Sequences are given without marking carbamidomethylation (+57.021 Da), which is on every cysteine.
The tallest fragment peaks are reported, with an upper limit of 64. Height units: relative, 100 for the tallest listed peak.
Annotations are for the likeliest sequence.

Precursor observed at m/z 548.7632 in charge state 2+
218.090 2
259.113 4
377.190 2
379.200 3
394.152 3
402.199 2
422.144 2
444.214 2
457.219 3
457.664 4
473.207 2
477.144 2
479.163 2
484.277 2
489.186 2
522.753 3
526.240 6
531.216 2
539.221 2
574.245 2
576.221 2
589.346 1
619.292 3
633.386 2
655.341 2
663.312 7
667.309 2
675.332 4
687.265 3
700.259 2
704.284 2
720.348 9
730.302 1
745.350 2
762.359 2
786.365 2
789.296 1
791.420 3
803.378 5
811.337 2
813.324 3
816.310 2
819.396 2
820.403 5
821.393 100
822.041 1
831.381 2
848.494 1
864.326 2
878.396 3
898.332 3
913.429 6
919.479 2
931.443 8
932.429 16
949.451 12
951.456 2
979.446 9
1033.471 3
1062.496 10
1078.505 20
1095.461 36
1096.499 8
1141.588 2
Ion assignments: y5 = 619.292 | y6 = 720.348 | y7 = 821.393 | y8 = 949.451 | y7-H2O = 803.378 | y7-H2O++ = 402.199 | y8-H2O = 931.443 | y8-NH3 = 932.429 | b6-H2O = 704.284
Candidate peptides:
  FQTTEDEVK | 0.99
Formula: C47H73N11O19
Precursor mass error: +3.1 ppm
Measured neutral mass: 1095.512 Da
Order not shown by the fragments: E5-K9

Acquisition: Sampled organism(s): Phytophthora nicotianae. Conditions of this sample: material: zoospore flagella membrane fraction; time: zoospore stage; medium: V8 liquid medium, then 2% water agar for 7 days, zoospores released in water; extract: membrane-enriched (Mem-PER), SDS-PAGE gel band in-gel tryptic digest. The peptides come from proteins digested with trypsin. The spectra were recorded on timsTOF Pro.